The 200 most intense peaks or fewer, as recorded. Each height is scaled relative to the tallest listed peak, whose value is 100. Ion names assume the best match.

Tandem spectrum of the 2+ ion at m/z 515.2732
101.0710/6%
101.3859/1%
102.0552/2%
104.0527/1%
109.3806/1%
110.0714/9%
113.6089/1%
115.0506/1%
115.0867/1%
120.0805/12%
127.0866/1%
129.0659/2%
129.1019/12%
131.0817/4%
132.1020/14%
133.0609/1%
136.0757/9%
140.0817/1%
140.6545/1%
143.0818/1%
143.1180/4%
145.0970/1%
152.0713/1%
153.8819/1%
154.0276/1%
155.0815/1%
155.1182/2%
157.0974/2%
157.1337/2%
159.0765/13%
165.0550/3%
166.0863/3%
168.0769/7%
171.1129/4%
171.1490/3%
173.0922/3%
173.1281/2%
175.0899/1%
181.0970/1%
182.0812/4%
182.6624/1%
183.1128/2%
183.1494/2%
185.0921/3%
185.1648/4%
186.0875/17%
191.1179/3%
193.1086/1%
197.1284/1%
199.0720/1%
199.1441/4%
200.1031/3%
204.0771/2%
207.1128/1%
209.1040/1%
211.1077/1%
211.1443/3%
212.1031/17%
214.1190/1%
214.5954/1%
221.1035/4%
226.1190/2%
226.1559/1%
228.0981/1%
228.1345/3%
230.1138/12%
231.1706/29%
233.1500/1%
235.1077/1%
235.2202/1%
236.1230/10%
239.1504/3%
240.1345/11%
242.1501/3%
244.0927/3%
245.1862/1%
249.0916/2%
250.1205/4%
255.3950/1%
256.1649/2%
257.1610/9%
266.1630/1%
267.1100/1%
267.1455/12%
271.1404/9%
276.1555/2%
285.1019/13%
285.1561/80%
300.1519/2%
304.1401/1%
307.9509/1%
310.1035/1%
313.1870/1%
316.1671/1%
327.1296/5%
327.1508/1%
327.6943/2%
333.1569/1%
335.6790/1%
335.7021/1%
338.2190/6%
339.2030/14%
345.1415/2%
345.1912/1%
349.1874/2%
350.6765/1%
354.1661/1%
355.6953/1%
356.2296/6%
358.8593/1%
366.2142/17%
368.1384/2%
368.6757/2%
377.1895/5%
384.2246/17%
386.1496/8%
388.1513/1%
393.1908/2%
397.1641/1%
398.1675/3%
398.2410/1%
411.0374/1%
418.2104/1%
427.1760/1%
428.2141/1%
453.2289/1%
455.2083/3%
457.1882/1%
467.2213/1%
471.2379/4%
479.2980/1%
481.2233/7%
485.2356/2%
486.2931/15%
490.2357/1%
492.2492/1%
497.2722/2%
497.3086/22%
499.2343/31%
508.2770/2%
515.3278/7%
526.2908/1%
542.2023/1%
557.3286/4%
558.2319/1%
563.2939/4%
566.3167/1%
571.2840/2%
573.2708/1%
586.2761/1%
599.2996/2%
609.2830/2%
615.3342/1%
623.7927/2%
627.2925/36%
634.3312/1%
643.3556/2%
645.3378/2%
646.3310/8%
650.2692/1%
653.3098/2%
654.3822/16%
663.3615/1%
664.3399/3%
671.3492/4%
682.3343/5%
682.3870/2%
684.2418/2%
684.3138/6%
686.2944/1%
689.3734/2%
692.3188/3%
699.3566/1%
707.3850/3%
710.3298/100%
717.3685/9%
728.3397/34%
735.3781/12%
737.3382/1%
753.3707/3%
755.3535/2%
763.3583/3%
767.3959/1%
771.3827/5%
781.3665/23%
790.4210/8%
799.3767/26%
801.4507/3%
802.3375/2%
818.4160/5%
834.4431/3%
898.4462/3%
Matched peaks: y1 +L at 132.10, y2 +V at 231.17, b2 +HM[Oxidation] at 285.10, b3 +T at 386.15, b4 +I at 499.23, b4++ at 250.12, b5 +Q at 627.29, b6 +T at 728.34, b7 +A at 799.38, b8 +V at 898.45, b2-CH4SO at 221.10, b3-H2O at 368.14, b4-H2O at 481.22, b5-CH4SO at 563.29, b5-H2O at 609.28, b6-CH4SO at 664.34, b6-H2O at 710.33, b7-CH4SO at 735.38, b7-H2O at 781.37, b8-CH4SO at 834.44, a4 at 471.24, a5 at 599.30, a7 at 771.38, int M[Oxidation]TIQ at 490.24, immonium Q at 101.07, immonium M at 104.05, immonium H at 110.07
Possible identities:
1. HM[Oxidation]TIQTAVL (0.99)
Mods: oxidation on M2; Formula: C44H76N12O14S; Theoretical neutral mass: 1028.5325 Da; Error: -0.6 ppm; Matched intensity: 38%; Bonds covered: 7 of 8; From protein: Adenosylhomocysteinase (ahcy-1, P27604); Residues: 56-64; Neutral mass: 1028.532 Da; Order taken from the database: H1-M2

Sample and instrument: The sample was obtained from Caenorhabditis elegans. Sample details: strain: syp-4::ha(ie29); gfp::cosa-1(meIs8); genotype: HA-tagged SYP-4, GFP-tagged COSA-1; material: meiotic nuclei from germline; time: young adult (48 hours after L1); medium: peptone-enriched nematode growth medium with E. coli OP50; treatment: bait: anti-HA antibody (SYP-4::HA); extract: anti-HA immunoprecipitation, in-gel digestion. Protein digestion was performed with chymotrypsin.